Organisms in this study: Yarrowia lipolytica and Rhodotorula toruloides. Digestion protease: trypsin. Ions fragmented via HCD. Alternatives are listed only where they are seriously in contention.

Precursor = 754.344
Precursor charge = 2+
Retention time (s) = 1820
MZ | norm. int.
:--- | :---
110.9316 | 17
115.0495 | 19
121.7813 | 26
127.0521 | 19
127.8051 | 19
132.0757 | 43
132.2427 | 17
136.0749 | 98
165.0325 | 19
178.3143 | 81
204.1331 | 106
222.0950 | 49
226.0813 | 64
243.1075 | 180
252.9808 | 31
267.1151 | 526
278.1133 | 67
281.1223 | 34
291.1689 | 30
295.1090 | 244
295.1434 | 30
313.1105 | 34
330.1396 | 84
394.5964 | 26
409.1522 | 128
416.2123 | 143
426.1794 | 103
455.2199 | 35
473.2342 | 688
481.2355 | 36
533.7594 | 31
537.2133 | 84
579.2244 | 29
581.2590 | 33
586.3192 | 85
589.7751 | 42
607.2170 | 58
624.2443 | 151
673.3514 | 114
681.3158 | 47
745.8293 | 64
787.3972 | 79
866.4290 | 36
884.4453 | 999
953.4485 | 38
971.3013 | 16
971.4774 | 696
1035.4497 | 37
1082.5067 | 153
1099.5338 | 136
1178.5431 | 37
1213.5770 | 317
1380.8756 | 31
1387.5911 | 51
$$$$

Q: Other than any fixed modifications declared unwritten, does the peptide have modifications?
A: The answer is no.

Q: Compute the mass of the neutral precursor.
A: M = (m/z − 1.00728) × 2 = 1506.673 Da.

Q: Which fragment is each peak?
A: 204.1331 y2 +GK | 416.2123 y4 +PD | 473.2342 y5 +G | 586.3192 y6 +I | 673.3514 y7 +S | 787.3972 y8 +N | 884.4453 y9 +P | 971.4774 y10 +S | 1099.5338 y11 +Q | 1213.5770 y12 +N | 295.1090 b2 +MY | 409.1522 b3 +N | 537.2133 b4 +Q | 624.2443 b5 +S | 1035.4497 b9 | 455.2199 y5-H2O | 866.4290 y9-H2O | 1082.5067 y11-NH3 | 607.2170 b5-NH3 | 267.1151 a2 | 745.8293 prec-NH3^2+ | 243.1075 NQ internal | 278.1133 YN internal | 330.1396 NQS internal | 136.0749 immonium Y

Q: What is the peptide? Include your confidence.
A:
#1 MYNQSPNSIGPDGK	99%

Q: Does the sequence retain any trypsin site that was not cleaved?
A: None were missed.

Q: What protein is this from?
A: Oxaloacetate carrier (Rt10032_c02g0910, A0A511K958, Rhodotorula toruloides), residues 299 to 312; it is shared, with other genes numbering 2.

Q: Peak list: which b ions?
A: b2, b3, b4, b5 and b9.

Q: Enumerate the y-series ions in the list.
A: y2, y4, y5, y6, y7, y8, y9, y10, y11 and y12.